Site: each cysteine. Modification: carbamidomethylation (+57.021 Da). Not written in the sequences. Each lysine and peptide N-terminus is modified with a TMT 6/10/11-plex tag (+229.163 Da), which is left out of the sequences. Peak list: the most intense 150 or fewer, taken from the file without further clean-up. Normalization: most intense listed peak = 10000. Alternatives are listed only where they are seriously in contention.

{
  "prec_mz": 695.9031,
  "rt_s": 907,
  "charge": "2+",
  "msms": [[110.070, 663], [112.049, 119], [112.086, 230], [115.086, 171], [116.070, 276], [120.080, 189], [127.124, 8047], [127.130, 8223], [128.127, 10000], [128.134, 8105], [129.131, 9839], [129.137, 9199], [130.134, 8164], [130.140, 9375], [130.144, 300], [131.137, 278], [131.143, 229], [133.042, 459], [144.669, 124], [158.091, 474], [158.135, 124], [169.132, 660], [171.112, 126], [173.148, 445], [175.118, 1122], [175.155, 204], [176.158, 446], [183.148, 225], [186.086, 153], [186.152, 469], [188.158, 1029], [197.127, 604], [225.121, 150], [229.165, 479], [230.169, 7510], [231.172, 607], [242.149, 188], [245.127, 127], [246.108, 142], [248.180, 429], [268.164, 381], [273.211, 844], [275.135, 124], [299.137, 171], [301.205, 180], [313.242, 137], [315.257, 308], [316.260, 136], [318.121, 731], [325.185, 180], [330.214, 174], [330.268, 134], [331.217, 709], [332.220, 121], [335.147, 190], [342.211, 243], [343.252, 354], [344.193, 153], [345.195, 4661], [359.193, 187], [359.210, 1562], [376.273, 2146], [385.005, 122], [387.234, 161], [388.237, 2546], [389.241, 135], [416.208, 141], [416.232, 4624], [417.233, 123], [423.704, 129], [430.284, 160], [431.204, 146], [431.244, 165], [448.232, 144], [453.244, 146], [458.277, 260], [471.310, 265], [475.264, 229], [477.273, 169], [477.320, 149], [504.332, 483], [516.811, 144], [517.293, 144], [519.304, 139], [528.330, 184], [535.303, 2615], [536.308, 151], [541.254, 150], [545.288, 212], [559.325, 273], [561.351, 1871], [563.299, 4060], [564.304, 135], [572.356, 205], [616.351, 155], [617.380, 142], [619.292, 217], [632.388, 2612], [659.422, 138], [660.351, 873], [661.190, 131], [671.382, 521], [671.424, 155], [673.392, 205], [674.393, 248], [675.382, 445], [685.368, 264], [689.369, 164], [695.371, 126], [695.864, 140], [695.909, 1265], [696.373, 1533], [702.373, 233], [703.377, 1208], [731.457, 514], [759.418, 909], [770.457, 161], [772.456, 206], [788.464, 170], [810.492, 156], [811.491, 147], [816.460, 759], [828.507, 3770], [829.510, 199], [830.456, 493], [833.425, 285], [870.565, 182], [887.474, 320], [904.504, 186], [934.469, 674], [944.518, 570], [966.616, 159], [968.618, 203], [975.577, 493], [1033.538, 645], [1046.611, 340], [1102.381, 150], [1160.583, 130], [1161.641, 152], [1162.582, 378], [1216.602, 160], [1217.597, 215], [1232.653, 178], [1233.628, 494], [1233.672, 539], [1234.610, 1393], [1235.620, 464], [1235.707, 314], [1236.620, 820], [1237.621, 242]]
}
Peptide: DAFPVAGQK (high, 99%)
Modified residues: only the fixed ones
Precursor mass error: -7.6 ppm
Intensity explained: 77%
Backbone bonds with an ion: 8 of 8
Residues the ladder does not order: none
Interpreted peaks: 120.080 is Imm-F, 127.124 is reporter, 127.130 is reporter, 128.127 is reporter, 128.134 is reporter, 129.131 is reporter, 129.137 is reporter, 130.134 is reporter, 130.140 is reporter, 130.144 is reporter, 131.137 is reporter, 131.143 is reporter, 158.091 is internal-GQ-CO, 169.132 is internal-PV-CO, 171.112 is internal-VA, 186.086 is internal-GQ, 197.127 is internal-PV, 230.169 is tag ion, 231.172 is tag ion 13C, 245.127 is internal-FP, 268.164 is internal-PVA, 325.185 is internal-PVAG, 344.193 is internal-FPV, 345.195 is b1, 376.273 is y1, 388.237 is a2, 389.241 is a2 13C, 416.232 is b2, 417.233 is b2 13C, 453.244 is internal-PVAGQ, 504.332 is y2, 535.303 is a3, 536.308 is a3 13C, 545.288 is b3-H2O, 561.351 is y3, 563.299 is b3, 564.304 is b3 13C, 632.388 is y4, 660.351 is b4, 731.457 is y5, 759.418 is b5, 828.507 is y6, 829.510 is y6 13C, 830.456 is b6, 887.474 is b7, 975.577 is y7, 1046.611 is y8
Probable co-eluting peptide: EVTGSIQLCR, 2+, precursor 696.37. Ions: 175.118 is y1, 335.147 is y2, 448.232 is y3, 458.277 is b2, 559.325 is b3, 689.369 is y5, 703.377 is b5, 816.460 is b6, 833.425 is y7, 934.469 is y8, 944.518 is b7, 1033.538 is y9

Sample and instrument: Digestion protease: trypsin. Ions fragmented via HCD.